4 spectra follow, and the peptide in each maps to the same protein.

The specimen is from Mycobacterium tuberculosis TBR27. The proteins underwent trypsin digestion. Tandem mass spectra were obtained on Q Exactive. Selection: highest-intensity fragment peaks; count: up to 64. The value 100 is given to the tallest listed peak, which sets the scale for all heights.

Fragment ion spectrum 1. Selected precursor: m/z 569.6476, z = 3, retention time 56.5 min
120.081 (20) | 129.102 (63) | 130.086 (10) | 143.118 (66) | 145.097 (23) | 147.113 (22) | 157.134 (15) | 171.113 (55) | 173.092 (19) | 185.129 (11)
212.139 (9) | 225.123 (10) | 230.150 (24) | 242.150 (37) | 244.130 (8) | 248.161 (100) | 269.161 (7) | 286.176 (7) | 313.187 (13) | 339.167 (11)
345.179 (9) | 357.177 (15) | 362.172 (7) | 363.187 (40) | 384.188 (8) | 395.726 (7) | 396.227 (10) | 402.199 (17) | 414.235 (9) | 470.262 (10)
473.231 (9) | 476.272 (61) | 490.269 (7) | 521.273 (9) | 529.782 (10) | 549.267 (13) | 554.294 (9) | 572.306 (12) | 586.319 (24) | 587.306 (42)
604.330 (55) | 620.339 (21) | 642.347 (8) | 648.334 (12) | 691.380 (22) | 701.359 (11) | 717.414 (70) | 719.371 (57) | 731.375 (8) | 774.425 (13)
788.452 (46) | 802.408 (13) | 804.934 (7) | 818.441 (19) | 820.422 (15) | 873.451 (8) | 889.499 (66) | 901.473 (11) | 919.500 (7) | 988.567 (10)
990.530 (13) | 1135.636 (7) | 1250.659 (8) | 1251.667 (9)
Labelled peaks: y1 at 147.11; y2 at 248.16; y3 at 363.19; y4 at 476.27; y5 at 604.33; y6 at 717.41; y7 at 788.45; y8 at 889.50; y9 at 988.57; y10 at 1135.64; y11 at 1250.66; b2 at 171.11; b6 at 572.31; b7 at 719.37; b8 at 818.44; b10 at 990.53; y1-H2O at 129.10; y1-NH3 at 130.09; y2-H2O at 230.15; y3-H2O at 345.18; y3-H2O 2+ at 173.09; y5-H2O at 586.32; y5-NH3 at 587.31; b6-H2O at 554.29; b7-H2O at 701.36; b9-H2O at 901.47; a2 at 143.12; a7 at 691.38; internal-AL-CO at 157.13; internal-AL at 185.13; internal-LQ at 242.15; internal-KD at 244.13; internal-TAL at 286.18; internal-ALQ at 313.19; internal-QLD at 357.18; internal-DFV at 362.17; internal-GTKD at 402.20; internal-TALQ at 414.24; internal-LQLD at 470.26; internal-KDFV at 490.27; immonium F at 120.08; y11 M+1 at 1251.67
Possible peptides: {"VAGTKDFVTALQLDTK": "99%"}

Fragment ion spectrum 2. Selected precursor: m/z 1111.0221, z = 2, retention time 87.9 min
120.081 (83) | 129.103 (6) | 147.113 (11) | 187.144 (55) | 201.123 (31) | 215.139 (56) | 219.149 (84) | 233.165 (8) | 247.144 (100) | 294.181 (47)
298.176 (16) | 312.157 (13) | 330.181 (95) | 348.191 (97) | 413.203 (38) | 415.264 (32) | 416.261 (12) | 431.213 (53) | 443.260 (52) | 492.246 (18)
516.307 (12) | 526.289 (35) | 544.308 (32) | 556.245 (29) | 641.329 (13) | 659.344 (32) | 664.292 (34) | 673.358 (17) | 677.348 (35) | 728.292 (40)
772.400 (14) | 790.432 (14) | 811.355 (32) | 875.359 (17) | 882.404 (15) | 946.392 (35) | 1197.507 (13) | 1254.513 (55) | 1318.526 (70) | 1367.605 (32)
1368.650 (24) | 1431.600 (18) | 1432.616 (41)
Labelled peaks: y1 at 147.11; y2 at 294.18; y4 at 556.25; y6 at 728.29; y7 at 875.36; y8 at 946.39; y12 at 1318.53; y13 at 1431.60; b2 at 247.14; b3 at 348.19; b6 at 677.35; b7 at 790.43; y1-H2O at 129.10; y4-CH4SO at 492.25; y6-CH4SO at 664.29; y7-CH4SO at 811.36; y8-CH4SO at 882.40; y11-CH4SO at 1197.51; y12-CH4SO at 1254.51; y13-CH4SO at 1367.61; b3-H2O at 330.18; b4-H2O at 443.26; b5-H2O at 544.31; b6-H2O at 659.34; a2 at 219.15; internal-TL-CO at 187.14; internal-VT at 201.12; internal-TL at 215.14; internal-TLTD at 431.21; immonium F at 120.08
Possible peptides: {"FVTLTDILGAEDAFGDM(+15.99)DFK": "99%"}

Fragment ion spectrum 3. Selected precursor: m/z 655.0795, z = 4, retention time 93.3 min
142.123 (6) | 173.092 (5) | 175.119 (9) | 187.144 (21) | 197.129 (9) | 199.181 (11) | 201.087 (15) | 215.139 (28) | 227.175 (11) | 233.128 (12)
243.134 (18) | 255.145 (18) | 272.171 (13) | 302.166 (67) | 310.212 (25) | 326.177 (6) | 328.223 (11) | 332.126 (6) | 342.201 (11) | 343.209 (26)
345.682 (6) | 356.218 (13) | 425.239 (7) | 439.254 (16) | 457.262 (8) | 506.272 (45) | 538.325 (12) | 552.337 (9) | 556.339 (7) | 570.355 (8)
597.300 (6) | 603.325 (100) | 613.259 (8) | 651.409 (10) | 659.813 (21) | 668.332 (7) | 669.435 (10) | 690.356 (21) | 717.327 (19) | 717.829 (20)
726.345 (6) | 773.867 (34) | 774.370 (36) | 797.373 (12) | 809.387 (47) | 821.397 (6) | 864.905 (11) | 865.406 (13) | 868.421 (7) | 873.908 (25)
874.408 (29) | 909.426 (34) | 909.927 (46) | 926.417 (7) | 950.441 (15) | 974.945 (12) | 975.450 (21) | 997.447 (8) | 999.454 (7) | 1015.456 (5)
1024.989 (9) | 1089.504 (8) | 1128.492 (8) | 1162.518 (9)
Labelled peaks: y1 at 175.12; y2 at 272.17; y3 at 343.21; y4 at 506.27; y5 at 603.33; y5 2+ at 302.17; y6 at 690.36; y6 2+ at 345.68; y7 at 821.40; y8 at 950.44; y10 at 1162.52; y11 2+ at 659.81; y12 2+ at 717.33; y13 2+ at 773.87; y14 2+ at 809.39; y15 2+ at 873.91; y16 2+ at 909.43; y17 2+ at 974.95; b2 at 215.14; b3 at 328.22; b5 at 570.36; y2-NH3 at 255.15; y15-H2O 2+ at 864.91; b2-H2O at 197.13; b3-H2O at 310.21; b5-H2O at 552.34; b6-H2O at 651.41; a2 at 187.14; internal-AE-CO at 173.09; internal-IL-CO at 199.18; internal-AE at 201.09; internal-IL at 227.18; internal-LE at 243.13; internal-MAE at 332.13; internal-LEV at 342.20; internal-ILE at 356.22; internal-TILE at 457.26; y12 2+ M+1 at 717.83; y13 2+ M+1 at 774.37; y15-H2O 2+ M+1 at 865.41; y15 2+ M+1 at 874.41; y16 2+ M+1 at 909.93; y17 2+ M+1 at 975.45
Possible peptides: {"LTILEVMAEAIDRPDEMSPYAPR": "99%"}

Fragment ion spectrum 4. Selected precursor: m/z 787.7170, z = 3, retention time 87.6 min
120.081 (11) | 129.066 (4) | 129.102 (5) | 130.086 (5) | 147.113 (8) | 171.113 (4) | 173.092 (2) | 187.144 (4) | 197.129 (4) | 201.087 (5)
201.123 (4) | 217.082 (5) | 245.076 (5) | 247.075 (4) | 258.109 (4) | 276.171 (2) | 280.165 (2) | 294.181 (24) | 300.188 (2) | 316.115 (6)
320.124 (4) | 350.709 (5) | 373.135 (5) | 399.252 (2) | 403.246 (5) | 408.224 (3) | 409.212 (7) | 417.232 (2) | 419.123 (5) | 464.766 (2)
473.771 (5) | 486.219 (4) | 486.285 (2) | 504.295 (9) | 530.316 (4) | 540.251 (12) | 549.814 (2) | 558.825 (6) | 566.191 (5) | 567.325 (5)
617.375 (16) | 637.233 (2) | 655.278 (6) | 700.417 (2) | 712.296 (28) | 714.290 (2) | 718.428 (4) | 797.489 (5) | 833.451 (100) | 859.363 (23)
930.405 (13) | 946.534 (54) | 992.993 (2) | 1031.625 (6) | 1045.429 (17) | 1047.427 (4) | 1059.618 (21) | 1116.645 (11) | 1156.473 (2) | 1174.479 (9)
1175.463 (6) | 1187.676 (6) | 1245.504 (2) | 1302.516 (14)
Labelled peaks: y1 at 147.11; y2 at 294.18; y3 at 409.21; y4 at 540.25; y5 at 655.28; y6 at 712.30; y7 at 859.36; y8 at 930.41; y9 at 1045.43; y10 at 1174.48; y11 at 1245.50; y12 at 1302.52; b3 at 403.25; b4 at 504.30; b5 at 617.38; b6 at 718.43; b7 at 833.45; b7 2+ at 417.23; b8 at 946.53; b8 2+ at 473.77; b9 at 1059.62; b9 2+ at 530.32; b10 at 1116.65; b10 2+ at 558.83; b11 at 1187.68; y1-H2O at 129.10; y1-NH3 at 130.09; y2-H2O at 276.17; y10-H2O at 1156.47; b4-H2O at 486.29; b5-H2O 2+ at 300.19; b6-H2O at 700.42; b6-H2O 2+ at 350.71; b7-H2O 2+ at 408.22; b8-H2O 2+ at 464.77; b10-H2O 2+ at 549.81; a9 at 1031.63; internal-GA at 129.07; internal-LG at 171.11; internal-AE-CO at 173.09; internal-AE at 201.09; internal-VT at 201.12; internal-TD at 217.08; internal-ED at 245.08; internal-DM at 247.08; internal-GAE at 258.11; internal-AED at 316.12; internal-FGD at 320.12; internal-GAED at 373.14; internal-GDMD at 419.12; immonium F at 120.08; y10 M+1 at 1175.46
Possible peptides: {"RFVTLTDILGAEDAFGDMDFK": "99%"}

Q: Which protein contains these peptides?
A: Polyribonucleotide nucleotidyltransferase (pnp, P9WI57).

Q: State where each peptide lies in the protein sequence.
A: RFVTLTDILGAEDAFGDMDFK (517-537), FVTLTDILGAEDAFGDMDFK (518-537), VAGTKDFVTALQLDTK (538-553), LTILEVMAEAIDRPDEMSPYAPR (574-596).

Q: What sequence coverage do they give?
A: Sequence coverage: 60/752 residues, 8%.